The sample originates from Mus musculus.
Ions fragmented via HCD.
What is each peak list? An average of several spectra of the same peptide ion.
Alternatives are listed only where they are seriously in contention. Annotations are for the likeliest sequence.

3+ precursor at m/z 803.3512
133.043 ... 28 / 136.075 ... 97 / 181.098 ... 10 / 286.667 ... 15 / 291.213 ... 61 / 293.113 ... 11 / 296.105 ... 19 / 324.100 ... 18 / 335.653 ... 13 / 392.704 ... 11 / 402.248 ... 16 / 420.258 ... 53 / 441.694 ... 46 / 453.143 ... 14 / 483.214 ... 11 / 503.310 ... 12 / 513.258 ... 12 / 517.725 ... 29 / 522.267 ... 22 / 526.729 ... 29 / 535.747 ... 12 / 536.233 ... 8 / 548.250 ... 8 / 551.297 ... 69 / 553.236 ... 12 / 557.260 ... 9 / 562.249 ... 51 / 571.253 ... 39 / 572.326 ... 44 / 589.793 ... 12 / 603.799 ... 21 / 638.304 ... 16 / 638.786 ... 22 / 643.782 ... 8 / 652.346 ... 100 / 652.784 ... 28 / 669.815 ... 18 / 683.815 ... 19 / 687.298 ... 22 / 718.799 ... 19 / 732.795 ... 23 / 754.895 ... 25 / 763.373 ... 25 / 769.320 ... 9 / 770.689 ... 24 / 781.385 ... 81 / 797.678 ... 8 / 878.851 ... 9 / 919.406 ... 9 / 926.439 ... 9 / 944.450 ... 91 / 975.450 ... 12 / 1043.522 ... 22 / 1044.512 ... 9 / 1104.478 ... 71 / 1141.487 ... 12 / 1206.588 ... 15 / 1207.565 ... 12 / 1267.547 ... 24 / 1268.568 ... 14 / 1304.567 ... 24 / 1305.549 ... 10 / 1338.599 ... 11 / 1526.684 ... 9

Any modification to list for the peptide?
Yes, an iTRAQ 4-plex tag on the N-terminus, phosphorylation on S4, carbamidomethylation on C11 and an iTRAQ 4-plex tag on K17.

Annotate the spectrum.
y1 291.213, y2 420.258, y3 551.297, y4 652.346, y5 781.385, y6 944.450, y7 1104.478, y8 1267.547, y9 1338.599, y11 1526.684, b3 503.310, b4(2+) 335.653, b6(2+) 441.694, b9 1141.487, b9(2+) 571.253, b10 1304.567, b10(2+) 652.784, b11(2+) 732.795, b13(2+) 878.851, y2-H2O 402.248, y5-H2O 763.373, y6-H2O 926.439, b4-H3PO4 572.326, b4-H3PO4(2+) 286.667, b6-H3PO4(2+) 392.704, b7-H2O(2+) 483.214, b8-H2O(2+) 526.729, b9-H3PO4 1043.522, b9-H3PO4(2+) 522.267, b9-H2O(2+) 562.249, b10-H3PO4 1206.588, b10-H3PO4(2+) 603.799, b10-H2O(2+) 643.782, b11-H3PO4(2+) 683.815, precursor-H3PO4(3+) 770.689, precursor-NH3(3+) 797.678, int(YE) 293.113, int(RS(+79.97)) 324.100, int(C(+57.02)YE) 453.143, imm. C(cam) 133.043, imm. Y 136.075, b9-H3PO4 iso1 1044.512, y8 iso1 1268.568, b10 iso1 1305.549

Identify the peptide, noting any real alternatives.
(+144.10)-TTRS(+79.97)PDTSAYC(+57.02)YETMEK(+144.10)
How sure: highly likely, 95%

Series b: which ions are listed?
b3, b4, b6, b9, b10, b11 and b13.

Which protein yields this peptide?
Microtubule-associated protein 1B (Map1b, P14873), residues 2027 to 2043.

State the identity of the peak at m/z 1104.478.
Identity of m/z 1104.478: y7 - the last 7 residues (CYETMEK), charge 1+.

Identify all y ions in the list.
y1, y2, y3, y4, y5, y6, y7, y8, y9 and y11.